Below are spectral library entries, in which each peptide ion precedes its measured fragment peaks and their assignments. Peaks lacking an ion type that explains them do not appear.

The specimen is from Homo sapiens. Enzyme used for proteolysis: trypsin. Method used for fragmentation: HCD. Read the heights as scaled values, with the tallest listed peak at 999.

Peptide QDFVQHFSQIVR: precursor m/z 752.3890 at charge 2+
175.122	450	y1
244.097	506	b2
391.167	314	b3
499.275	189	y8-NH3^2+
602.369	403	y5
630.853	173	y10^2+
743.393	224	p-H2O^2+
743.889	817	p-NH3^2+
749.441	683	y6
886.503	999	y7
997.543	178	y8-NH3
1014.560	958	y8
Certainty: 99%

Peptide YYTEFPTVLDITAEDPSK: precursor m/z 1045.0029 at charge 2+
199.109	35	internal-PT
231.099	139	internal-TE
247.110	43	internal-YT-H2O
265.119	28	internal-YT
277.118	34	internal-EF
299.141	260	a2
327.135	200	b2
331.199	185	y3
376.151	62	internal-YTE-H2O
378.168	138	internal-TEF
394.164	46	internal-YTE
410.173	169	b3-H2O
428.185	151	b3
446.227	77	y4
526.291	107	internal-PTVLD
539.219	143	b4-H2O
541.233	83	internal-YTEF
575.268	63	y5
646.311	112	y6
684.349	30	y13-H2O^2+
686.287	95	b5-H2O
693.365	70	y13^2+
747.357	172	y7
766.889	35	y14^2+
860.436	136	y8
975.473	155	y9
983.469	33	b8-H2O
1088.556	344	y10
1187.621	92	y11
1288.665	116	y12
1367.724	40	y13-H2O
1385.722	999	y13
1532.794	156	y14
Certainty: 99%